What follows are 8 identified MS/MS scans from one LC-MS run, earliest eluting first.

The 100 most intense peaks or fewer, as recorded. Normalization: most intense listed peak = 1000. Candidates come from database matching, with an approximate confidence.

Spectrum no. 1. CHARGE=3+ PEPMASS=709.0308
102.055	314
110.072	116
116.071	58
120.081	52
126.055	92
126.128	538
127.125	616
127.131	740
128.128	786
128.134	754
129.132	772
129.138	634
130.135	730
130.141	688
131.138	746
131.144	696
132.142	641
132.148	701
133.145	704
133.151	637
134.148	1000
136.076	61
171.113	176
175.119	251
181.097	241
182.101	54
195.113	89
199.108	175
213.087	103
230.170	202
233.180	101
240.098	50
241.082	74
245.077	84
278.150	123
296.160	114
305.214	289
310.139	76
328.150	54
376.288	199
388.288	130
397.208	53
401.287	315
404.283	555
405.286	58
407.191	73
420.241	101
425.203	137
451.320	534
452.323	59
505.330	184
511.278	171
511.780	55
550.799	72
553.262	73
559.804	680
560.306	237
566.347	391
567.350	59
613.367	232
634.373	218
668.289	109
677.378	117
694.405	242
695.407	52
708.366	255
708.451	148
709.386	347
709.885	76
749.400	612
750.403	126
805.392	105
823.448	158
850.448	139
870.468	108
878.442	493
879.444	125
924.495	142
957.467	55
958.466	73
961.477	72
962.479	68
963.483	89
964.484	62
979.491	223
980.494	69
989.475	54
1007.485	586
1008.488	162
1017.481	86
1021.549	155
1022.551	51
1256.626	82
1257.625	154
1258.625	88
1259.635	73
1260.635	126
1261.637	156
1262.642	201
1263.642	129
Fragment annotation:
  102.055 immonium E
  126.128 reporter
  127.125 reporter
  127.131 reporter
  128.128 reporter
  128.134 reporter
  129.132 reporter
  129.138 reporter
  130.135 reporter
  130.141 reporter
  131.138 reporter
  131.144 reporter
  132.142 reporter
  132.148 reporter
  133.145 reporter
  133.151 reporter
  134.148 reporter
  171.113 internal PT-28
  181.097 internal PT-18
  182.101 internal PT-18 13C
  195.113 internal PP
  199.108 internal PT
  245.077 internal ED
  278.150 internal PPT-18
  296.160 internal PPT
  305.214 tag ion
  310.139 internal PTE-18
  328.150 internal PTE
  376.288 a1
  404.283 b1
  405.286 b1 13C
  425.203 internal EPPT
  451.320 y1
  452.323 y1 13C
  505.330 b2
  511.278 y6^2+
  511.780 y6^2+ 13C
  550.799 y7-18^2+
  553.262 internal PPTEQ
  559.804 y7^2+
  560.306 y7^2+ 13C
  566.347 y2
  567.350 y2 13C
  634.373 b3
  668.289 internal PPTEQD
  677.378 y3-17
  694.405 y3
  695.407 y3 13C
  749.400 b4
  750.403 b4 13C
  823.448 y4
  850.448 a5
  878.442 b5
  879.444 b5 13C
  924.495 y5
  979.491 a6
  980.494 a6 13C
  989.475 b6-18
  1007.485 b6
  1008.488 b6 13C
  1021.549 y6
  1022.551 y6 13C
What it could be:
* [TMTpro]-VTEDEEPPTEQDK[TMTpro] (prob. 0.99)
Error: -0.7 ppm; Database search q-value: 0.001; Protein: Importin-11 (IPO11, Q9UI26)

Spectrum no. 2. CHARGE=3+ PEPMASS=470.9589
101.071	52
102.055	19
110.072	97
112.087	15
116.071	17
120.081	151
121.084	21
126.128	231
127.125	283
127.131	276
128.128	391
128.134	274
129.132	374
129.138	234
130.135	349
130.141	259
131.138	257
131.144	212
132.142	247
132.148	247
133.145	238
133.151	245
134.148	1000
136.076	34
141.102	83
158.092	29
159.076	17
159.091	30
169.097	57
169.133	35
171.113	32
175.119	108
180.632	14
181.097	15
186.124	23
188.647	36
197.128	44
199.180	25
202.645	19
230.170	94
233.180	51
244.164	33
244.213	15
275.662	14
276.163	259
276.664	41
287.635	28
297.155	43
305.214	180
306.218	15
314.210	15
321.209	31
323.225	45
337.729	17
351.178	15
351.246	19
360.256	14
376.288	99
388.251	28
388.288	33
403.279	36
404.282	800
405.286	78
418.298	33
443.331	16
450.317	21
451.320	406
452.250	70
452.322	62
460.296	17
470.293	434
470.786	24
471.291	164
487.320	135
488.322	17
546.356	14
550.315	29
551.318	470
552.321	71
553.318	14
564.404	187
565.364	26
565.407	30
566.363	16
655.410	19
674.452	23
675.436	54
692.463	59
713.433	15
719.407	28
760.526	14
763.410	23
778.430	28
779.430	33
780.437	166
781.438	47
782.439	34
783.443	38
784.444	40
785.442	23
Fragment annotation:
  101.071 immonium Q
  126.128 reporter
  127.125 reporter
  127.131 reporter
  128.128 reporter
  128.134 reporter
  129.132 reporter
  129.138 reporter
  130.135 reporter
  130.141 reporter
  131.138 reporter
  131.144 reporter
  132.142 reporter
  132.148 reporter
  133.145 reporter
  133.151 reporter
  134.148 reporter
  141.102 internal PA-28
  169.097 internal PA
  297.155 internal PAQ
  305.214 tag ion
  306.218 tag ion 13C
  376.288 a1
  404.282 b1
  405.286 b1 13C
  451.320 y1
  452.322 y1 13C
  487.320 b2-64
  488.322 b2-64 13C
  551.318 b2
  552.321 b2 13C
  564.404 y2
  565.407 y2 13C
  655.410 b4-64
  674.452 y3-18
  675.436 y3-17
  692.463 y3
  719.407 b4
What it could be:
* [TMTpro]-VM[Oxidation]PAQLK[TMTpro] (prob. 0.99)
Error: -0.9 ppm; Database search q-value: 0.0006; Protein: 26S proteasome non-ATPase regulatory subunit 1 (PSMD1, Q99460)

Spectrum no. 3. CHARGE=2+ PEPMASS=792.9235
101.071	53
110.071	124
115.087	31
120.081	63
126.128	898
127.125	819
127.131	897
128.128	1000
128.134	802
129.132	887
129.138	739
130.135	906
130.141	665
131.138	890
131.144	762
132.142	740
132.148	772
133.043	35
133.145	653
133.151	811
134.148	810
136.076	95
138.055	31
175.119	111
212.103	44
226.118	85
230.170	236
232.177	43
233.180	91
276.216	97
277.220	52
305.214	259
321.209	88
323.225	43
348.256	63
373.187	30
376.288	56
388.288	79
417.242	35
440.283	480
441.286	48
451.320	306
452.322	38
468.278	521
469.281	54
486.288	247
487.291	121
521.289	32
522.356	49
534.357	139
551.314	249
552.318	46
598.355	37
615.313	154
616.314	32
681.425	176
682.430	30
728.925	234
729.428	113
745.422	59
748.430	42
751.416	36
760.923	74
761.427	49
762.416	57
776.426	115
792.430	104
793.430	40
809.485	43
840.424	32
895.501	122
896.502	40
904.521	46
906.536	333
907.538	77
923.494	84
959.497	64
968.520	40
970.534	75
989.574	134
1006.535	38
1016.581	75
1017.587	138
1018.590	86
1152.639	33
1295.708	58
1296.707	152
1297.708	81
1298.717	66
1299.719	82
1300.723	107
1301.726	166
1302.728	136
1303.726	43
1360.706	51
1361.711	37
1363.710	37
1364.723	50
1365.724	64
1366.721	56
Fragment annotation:
  101.071 immonium Q
  120.081 immonium F
  126.128 reporter
  127.125 reporter
  127.131 reporter
  128.128 reporter
  128.134 reporter
  129.132 reporter
  129.138 reporter
  130.135 reporter
  130.141 reporter
  131.138 reporter
  131.144 reporter
  132.142 reporter
  132.148 reporter
  133.145 reporter
  133.151 reporter
  134.148 reporter
  136.076 immonium Y
  305.214 tag ion
  373.187 internal PQF
  440.283 a1
  441.286 a1 13C
  451.320 y1
  452.322 y1 13C
  468.278 b1
  469.281 b1 13C
  534.357 y2-64
  551.314 b2-64
  552.318 b2-64 13C
  598.355 y2
  615.313 b2
  616.314 b2 13C
  681.425 y3-64
  682.430 y3-64 13C
  745.422 y3
  760.923 precursor-64^2+
  761.427 precursor-64^2+ 13C
  776.426 b4-64
  809.485 y4-64
  840.424 b4
  906.536 y5-64
  907.538 y5-64 13C
  923.494 b5-64
  970.534 y5
What it could be:
* [TMTpro]-YM[Oxidation]PQFM[Oxidation]K[TMTpro] (prob. 0.98)
Error: -0.8 ppm; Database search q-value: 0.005; Protein: Oligoribonuclease, mitochondrial (REXO2, Q9Y3B8)

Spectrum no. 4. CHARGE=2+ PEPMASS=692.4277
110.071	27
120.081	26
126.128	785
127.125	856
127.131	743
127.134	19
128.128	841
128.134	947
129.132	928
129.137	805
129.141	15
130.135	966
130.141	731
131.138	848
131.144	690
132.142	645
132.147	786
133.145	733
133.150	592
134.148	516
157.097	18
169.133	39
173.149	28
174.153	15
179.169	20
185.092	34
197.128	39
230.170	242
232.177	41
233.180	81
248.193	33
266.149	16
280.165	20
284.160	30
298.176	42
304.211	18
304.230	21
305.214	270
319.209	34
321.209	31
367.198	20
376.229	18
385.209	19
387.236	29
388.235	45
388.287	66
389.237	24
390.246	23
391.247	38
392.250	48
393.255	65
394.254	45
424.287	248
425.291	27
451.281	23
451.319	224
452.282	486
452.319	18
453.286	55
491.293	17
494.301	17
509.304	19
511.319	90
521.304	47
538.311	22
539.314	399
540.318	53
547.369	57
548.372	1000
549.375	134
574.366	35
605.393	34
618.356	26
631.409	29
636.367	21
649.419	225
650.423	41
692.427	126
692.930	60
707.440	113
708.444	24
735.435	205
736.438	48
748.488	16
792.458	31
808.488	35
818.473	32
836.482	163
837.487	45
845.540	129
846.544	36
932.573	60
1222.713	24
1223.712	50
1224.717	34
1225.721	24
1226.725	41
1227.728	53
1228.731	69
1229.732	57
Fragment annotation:
  120.081 immonium F
  126.128 reporter
  127.125 reporter
  127.131 reporter
  127.134 reporter
  128.128 reporter
  128.134 reporter
  129.132 reporter
  129.137 reporter
  129.141 reporter
  130.135 reporter
  130.141 reporter
  131.138 reporter
  131.144 reporter
  132.142 reporter
  132.147 reporter
  133.145 reporter
  133.150 reporter
  134.148 reporter
  157.097 internal SP-28
  169.133 internal PV-28
  185.092 internal SP
  197.128 internal PV
  266.149 internal SPV-18
  280.165 internal PVT-18
  284.160 internal SPV
  298.176 internal PVT
  305.214 tag ion
  385.209 internal SPVT
  424.287 a1
  425.291 a1 13C
  451.319 y1
  452.282 b1
  452.319 y1 13C
  453.286 b1 13C
  511.319 a2
  521.304 b2-18
  539.314 b2
  540.318 b2 13C
  548.372 y2
  549.375 y2 13C
  618.356 b3-18
  631.409 y3-18
  636.367 b3
  649.419 y3
  650.423 y3 13C
  692.427 precursor^2+
  692.930 precursor^2+ 13C
  707.440 a4
  708.444 a4 13C
  735.435 b4
  736.438 b4 13C
  748.488 y4
  808.488 a5
  818.473 b5-18
  836.482 b5
  837.487 b5 13C
  845.540 y5
  846.544 y5 13C
  932.573 y6
What it could be:
* [TMTpro]-FSPVTPK[TMTpro] (prob. 0.99)
Error: -0.7 ppm; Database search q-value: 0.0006; Protein: Zyxin (ZYX, Q15942)

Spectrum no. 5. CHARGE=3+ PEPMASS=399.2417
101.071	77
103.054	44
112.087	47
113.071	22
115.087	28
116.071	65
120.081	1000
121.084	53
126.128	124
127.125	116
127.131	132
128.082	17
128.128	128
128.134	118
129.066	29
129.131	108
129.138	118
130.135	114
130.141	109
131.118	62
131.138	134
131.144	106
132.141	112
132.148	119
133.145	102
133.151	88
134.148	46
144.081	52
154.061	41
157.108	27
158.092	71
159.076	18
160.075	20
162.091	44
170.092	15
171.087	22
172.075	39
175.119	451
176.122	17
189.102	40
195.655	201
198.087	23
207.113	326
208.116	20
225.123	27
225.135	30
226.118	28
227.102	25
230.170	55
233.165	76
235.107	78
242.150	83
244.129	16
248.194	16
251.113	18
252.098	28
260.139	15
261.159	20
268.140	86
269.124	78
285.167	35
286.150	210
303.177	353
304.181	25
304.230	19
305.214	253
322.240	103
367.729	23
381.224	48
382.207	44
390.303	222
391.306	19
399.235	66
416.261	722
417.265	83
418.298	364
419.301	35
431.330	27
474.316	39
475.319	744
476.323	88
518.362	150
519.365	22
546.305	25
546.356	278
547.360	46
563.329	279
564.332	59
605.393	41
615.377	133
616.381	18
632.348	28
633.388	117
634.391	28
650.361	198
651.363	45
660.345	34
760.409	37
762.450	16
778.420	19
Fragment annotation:
  101.071 immonium Q
  112.087 immonium R-17
  120.081 immonium F
  121.084 immonium F 13C
  126.128 reporter
  127.125 reporter
  127.131 reporter
  128.128 reporter
  128.134 reporter
  129.066 internal GA
  129.131 reporter
  129.138 reporter
  130.135 reporter
  130.141 reporter
  131.138 reporter
  131.144 reporter
  132.141 reporter
  132.148 reporter
  133.145 reporter
  133.151 reporter
  134.148 reporter
  157.108 y1-18
  158.092 y1-17
  159.076 internal AS
  175.119 y1
  176.122 y1 13C
  207.113 internal SF-28
  208.116 internal SF-28 13C
  233.165 internal FL-28
  235.107 internal SF
  242.150 internal LQ
  261.159 internal FL
  285.167 y2-18
  286.150 y2-17
  303.177 y2
  304.181 y2 13C
  305.214 tag ion
  390.303 a1
  391.306 a1 13C
  416.261 y3
  417.265 y3 13C
  418.298 b1
  419.301 b1 13C
  475.319 b2
  476.323 b2 13C
  518.362 a3
  519.365 a3 13C
  546.305 y4-17
  546.356 b3
  547.360 b3 13C
  563.329 y4
  564.332 y4 13C
  605.393 a4
  615.377 b4-18
  616.381 b4-18 13C
  632.348 y5-18
  633.388 b4
  634.391 b4 13C
  650.361 y5
  651.363 y5 13C
  760.409 y7-18
  762.450 b5-18
  778.420 y7
What it could be:
* [TMTpro]-IGASFLQR (prob. 0.99)
Error: -1.1 ppm; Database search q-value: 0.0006; Protein: Aspartate aminotransferase, mitochondrial (GOT2, P00505)

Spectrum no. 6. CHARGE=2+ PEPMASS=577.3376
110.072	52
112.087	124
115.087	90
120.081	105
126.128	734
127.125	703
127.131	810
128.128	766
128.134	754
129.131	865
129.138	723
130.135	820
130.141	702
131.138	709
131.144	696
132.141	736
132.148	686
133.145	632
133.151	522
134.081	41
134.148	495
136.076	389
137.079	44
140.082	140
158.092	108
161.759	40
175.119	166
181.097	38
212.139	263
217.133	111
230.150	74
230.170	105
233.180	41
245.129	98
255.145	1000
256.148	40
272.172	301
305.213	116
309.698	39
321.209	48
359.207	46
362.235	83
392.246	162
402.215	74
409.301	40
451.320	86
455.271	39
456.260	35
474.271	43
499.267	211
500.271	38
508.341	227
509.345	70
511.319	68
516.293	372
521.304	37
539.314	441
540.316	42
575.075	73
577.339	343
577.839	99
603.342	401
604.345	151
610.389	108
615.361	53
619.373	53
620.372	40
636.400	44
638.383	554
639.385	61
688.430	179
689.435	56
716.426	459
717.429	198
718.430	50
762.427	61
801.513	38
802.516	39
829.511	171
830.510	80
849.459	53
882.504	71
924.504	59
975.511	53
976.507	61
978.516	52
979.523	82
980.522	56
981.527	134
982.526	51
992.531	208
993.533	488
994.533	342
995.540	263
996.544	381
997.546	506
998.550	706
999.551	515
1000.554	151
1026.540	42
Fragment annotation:
  112.087 immonium R-17
  120.081 immonium F
  126.128 reporter
  127.125 reporter
  127.131 reporter
  128.128 reporter
  128.134 reporter
  129.131 reporter
  129.138 reporter
  130.135 reporter
  130.141 reporter
  131.138 reporter
  131.144 reporter
  132.141 reporter
  132.148 reporter
  133.145 reporter
  133.151 reporter
  134.148 reporter
  158.092 y1-17
  175.119 y1
  255.145 y2-17
  256.148 y2-17 13C
  272.172 y2
  305.213 tag ion
  392.246 b1
  402.215 y3-17
  499.267 y4-17
  500.271 y4-17 13C
  511.319 a2
  516.293 y4
  521.304 b2-18
  539.314 b2
  540.316 b2 13C
  577.339 precursor^2+
  577.839 precursor^2+ 13C
  610.389 a3
  615.361 y5
  638.383 b3
  639.385 b3 13C
  762.427 y6
  882.504 b5
What it could be:
* [TMTpro]-SFVPFPR (prob. 0.99)
Error: -0.8 ppm; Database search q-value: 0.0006; Protein: Decreased expression in renal and prostate cancer protein (DERPC, P0CG12)

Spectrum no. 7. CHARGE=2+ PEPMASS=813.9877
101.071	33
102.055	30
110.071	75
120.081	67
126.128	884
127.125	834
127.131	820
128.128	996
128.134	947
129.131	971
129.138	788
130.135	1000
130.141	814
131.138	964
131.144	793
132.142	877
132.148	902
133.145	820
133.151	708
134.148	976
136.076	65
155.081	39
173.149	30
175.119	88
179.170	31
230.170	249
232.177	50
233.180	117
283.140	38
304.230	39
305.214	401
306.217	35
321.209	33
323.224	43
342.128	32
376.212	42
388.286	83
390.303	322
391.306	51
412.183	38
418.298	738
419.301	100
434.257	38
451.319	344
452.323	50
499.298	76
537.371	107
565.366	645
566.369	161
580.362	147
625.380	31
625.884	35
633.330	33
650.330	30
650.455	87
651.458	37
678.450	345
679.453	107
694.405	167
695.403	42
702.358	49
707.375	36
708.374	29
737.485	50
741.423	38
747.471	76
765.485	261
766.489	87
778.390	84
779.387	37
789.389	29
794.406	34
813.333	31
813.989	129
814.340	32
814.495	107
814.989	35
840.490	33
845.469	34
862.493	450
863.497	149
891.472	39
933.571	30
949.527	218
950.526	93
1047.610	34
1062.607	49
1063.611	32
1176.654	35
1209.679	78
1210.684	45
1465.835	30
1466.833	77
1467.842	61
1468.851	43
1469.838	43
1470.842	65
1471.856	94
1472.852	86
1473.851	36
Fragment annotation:
  102.055 immonium E
  120.081 immonium F
  126.128 reporter
  127.125 reporter
  127.131 reporter
  128.128 reporter
  128.134 reporter
  129.131 reporter
  129.138 reporter
  130.135 reporter
  130.141 reporter
  131.138 reporter
  131.144 reporter
  132.142 reporter
  132.148 reporter
  133.145 reporter
  133.151 reporter
  134.148 reporter
  283.140 internal PAN
  305.214 tag ion
  306.217 tag ion 13C
  390.303 a1
  391.306 a1 13C
  412.183 internal PANE
  418.298 b1
  419.301 b1 13C
  451.319 y1
  452.323 y1 13C
  537.371 a2
  565.366 b2
  566.369 b2 13C
  580.362 y2
  650.455 a3
  651.458 a3 13C
  678.450 b3
  679.453 b3 13C
  694.405 y3
  695.403 y3 13C
  737.485 a4
  747.471 b4-18
  765.485 b4
  766.489 b4 13C
  813.989 precursor^2+
  814.495 precursor^2+ 13C
  814.989 precursor^2+ 13C2
  845.469 y5-17
  862.493 y5
  863.497 y5 13C
  933.571 b6
  949.527 y6
  950.526 y6 13C
  1047.610 b7
  1062.607 y7
  1063.611 y7 13C
  1176.654 b8
  1209.679 y8
  1210.684 y8 13C
What it could be:
* [TMTpro]-LFISPANEK[TMTpro] (prob. 0.99)
Error: -1.8 ppm; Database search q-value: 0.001; Protein: Coiled-coil domain-containing protein 174 (CCDC174, Q6PII3)

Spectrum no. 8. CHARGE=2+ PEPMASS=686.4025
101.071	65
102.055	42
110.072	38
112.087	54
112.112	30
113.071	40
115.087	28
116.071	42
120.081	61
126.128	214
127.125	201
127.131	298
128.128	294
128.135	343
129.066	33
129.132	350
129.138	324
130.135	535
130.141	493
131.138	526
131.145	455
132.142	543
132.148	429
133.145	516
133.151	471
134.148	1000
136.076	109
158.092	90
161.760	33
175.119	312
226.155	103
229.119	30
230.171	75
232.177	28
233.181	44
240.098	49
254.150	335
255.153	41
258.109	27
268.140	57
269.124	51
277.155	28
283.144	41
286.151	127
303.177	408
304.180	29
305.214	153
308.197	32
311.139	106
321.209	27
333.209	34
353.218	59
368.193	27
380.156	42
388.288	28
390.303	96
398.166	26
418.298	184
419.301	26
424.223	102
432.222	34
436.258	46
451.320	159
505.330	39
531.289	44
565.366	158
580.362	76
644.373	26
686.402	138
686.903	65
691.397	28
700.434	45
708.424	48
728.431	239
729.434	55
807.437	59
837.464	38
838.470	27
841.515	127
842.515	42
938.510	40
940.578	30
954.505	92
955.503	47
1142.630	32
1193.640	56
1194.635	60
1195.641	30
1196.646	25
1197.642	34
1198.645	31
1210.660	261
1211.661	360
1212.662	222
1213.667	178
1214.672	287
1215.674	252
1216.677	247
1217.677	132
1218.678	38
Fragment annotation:
  101.071 immonium Q
  102.055 immonium E
  112.087 immonium R-17
  120.081 immonium F
  126.128 reporter
  127.125 reporter
  127.131 reporter
  128.128 reporter
  128.135 reporter
  129.132 reporter
  129.138 reporter
  130.135 reporter
  130.141 reporter
  131.138 reporter
  131.145 reporter
  132.142 reporter
  132.148 reporter
  133.145 reporter
  133.151 reporter
  134.148 reporter
  136.076 immonium Y
  158.092 y1-17
  175.119 y1
  286.151 y2-17
  303.177 y2
  304.180 y2 13C
  305.214 tag ion
  390.303 a1
  418.298 b1
  419.301 b1 13C
  424.223 internal FYI
  432.222 y3
  531.289 y4
  565.366 b2
  644.373 y5
  686.402 precursor^2+
  686.903 precursor^2+ 13C
  700.434 a3
  728.431 b3
  729.434 b3 13C
  807.437 y6
  841.515 b4
  842.515 b4 13C
  940.578 b5
  954.505 y7
  955.503 y7 13C
What it could be:
* [TMTpro]-IFYIVEQR (prob. 0.99)
Error: +1.6 ppm; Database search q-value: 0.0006; Protein: Histidine--tRNA ligase, mitochondrial (HARS2, P49590)

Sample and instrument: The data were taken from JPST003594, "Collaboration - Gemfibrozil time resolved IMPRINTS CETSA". Organism(s): Homo sapiens. Recorded for this sample: strain: PC3; fraction: 18. The proteins had been digested by trypsin. Spectra from Q Exactive, fragmentation method HCD.